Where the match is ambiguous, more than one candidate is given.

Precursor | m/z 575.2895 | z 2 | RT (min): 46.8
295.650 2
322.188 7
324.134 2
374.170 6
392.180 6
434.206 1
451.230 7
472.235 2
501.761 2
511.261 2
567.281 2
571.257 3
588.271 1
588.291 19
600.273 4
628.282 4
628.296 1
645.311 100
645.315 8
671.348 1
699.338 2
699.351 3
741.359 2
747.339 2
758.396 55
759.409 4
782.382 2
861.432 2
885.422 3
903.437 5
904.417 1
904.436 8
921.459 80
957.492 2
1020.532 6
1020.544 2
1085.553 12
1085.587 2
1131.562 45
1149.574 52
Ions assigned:
  322.19 y2
  374.17 b3-H2O
  392.18 b3
  434.21 y3-NH3
  451.23 y3
  501.76 y8-H2O++
  588.29 y4
  628.28 y5-NH3
  645.31 y5
  671.35 a6
  699.35 b6
  758.40 y6
  904.44 y7-NH3
  921.46 y7
  1020.53 y8
  1149.57 prec
Matches:
* EVYLGHEFR	0.99
Modifications: none | Formula: C53H76N14O15 | Theoretical neutral mass: 1148.5615 Da | Precursor error: +2.6 ppm | Explained intensity: 76% | Bond coverage: 7 of 8 | Observed mass: 1148.564 Da | Residues whose order the peaks leave open: F8-R9

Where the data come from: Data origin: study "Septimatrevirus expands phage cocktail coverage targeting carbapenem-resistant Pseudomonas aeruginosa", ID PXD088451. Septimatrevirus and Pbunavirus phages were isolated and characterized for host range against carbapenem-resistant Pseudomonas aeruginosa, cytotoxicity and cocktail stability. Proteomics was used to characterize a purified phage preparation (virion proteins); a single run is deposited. Enzyme used for proteolysis: trypsin. Mass spectrometer used: timsTOF HT.